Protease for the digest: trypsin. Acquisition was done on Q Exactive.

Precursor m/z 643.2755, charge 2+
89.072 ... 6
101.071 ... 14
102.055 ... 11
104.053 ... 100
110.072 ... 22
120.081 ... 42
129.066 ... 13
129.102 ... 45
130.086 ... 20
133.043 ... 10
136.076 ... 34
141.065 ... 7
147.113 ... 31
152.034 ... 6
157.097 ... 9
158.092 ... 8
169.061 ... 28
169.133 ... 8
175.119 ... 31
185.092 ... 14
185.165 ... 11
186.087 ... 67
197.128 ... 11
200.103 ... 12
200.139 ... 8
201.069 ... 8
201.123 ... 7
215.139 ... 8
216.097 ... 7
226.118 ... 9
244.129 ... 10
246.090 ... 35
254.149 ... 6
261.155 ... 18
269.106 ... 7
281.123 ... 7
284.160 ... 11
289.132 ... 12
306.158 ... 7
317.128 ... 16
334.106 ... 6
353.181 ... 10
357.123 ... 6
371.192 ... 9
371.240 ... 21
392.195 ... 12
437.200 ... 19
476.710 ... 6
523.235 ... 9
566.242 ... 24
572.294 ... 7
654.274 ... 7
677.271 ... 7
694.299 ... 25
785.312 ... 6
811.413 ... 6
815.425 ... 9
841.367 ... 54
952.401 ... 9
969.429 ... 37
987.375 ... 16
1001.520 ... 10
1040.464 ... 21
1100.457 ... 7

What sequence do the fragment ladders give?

Precursor m/z 643.2755 at 2+ works out to 1284.536 Da neutral mass.

y series, C-terminal end first, starting from the mass of water plus a proton (19.018):
y1 147.113: +128.095 = K
y2 261.155: +114.042 = N
y3 392.195: +131.040 = M
y4 523.235: +131.040 = M
y5 654.274: +131.039 = M
y6 785.312: +131.038 = M
y8 987.375: +202.063 = a gap that may be A + M, or D + S (this step gives no order)
y9 1100.457: +113.082 = L/I
The gap from the last y ion to the whole peptide (MH+) is 185.09, which corresponds to a gap that may be A + N, or G + Q (this step gives no order)

The steps fix {185.09}L{202.063}MMMMNK, where a mass stands for residues that they leave open. I and L are not distinguished.

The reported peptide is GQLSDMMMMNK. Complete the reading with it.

185.09 = GQ (calculated 185.080)
202.063 = SD (calculated 202.059)
Whole peptide: calculated 1284.533 Da, measured 1284.536.

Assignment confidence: almost certain
Annotated peaks:
immonium Q: 101.071
immonium M: 104.053
y1-H2O: 129.102
y1-NH3: 130.086
y1: 147.113
a2: 158.092
b2-NH3: 169.061
b2: 186.087
y2-NH3: 244.129
y2: 261.155
internal SDM: 334.106
y3: 392.195
y4: 523.235
y5: 654.274
y6: 785.312
y8: 987.375
y9: 1100.457
Another precursor seems to contribute: GGMAQFQEMMR (2+), giving y1 175.119, b3 246.090, y2 306.158, b4 317.128, y3 437.200, y4 566.242, y5 694.299, y6 841.367, y7 969.429, y8 1040.464